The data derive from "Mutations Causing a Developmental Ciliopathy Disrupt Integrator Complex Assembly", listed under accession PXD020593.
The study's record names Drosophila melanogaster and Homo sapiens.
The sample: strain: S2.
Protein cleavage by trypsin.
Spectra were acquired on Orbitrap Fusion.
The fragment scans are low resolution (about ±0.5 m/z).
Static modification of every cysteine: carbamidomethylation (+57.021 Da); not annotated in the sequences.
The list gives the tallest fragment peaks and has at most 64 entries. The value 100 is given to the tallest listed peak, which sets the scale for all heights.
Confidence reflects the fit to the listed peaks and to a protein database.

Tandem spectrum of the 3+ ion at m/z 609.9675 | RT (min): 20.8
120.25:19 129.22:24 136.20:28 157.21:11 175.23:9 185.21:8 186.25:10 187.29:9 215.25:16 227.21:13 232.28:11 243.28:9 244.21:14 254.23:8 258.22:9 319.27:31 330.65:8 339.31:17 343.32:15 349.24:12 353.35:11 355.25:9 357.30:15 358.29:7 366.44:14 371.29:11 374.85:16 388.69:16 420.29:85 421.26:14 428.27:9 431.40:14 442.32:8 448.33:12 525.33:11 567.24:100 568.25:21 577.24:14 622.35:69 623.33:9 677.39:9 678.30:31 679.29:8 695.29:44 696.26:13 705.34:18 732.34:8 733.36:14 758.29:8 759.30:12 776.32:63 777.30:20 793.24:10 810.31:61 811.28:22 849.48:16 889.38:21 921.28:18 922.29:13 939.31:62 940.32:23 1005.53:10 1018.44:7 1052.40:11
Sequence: YGKVEQALEDQFTSGR (prob. 0.99)
PTMs: none | Intensity explained: 65% | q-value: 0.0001
Fragment matches:
y3: 319.27
y4: 420.29
y5: 567.24
y6: 695.29
y7: 810.31
y8: 939.31
y9: 1052.40
b3: 349.24
b4: 448.33
b5: 577.24
b6: 705.34
b6(2+): 353.35
b7: 776.32
b7(2+): 388.69
b8: 889.38
b9: 1018.44
y6-17: 678.30
y13-17(2+): 732.34
b7-18: 758.29
b7-17: 759.30
b11-18(2+): 622.35
b3(2+) or y1: 175.23
y4 13C: 421.26
y5 13C: 568.25
y6-17 13C: 679.29
y6 13C: 696.26
b7 13C: 777.30
y7 13C: 811.28
y8 13C: 940.32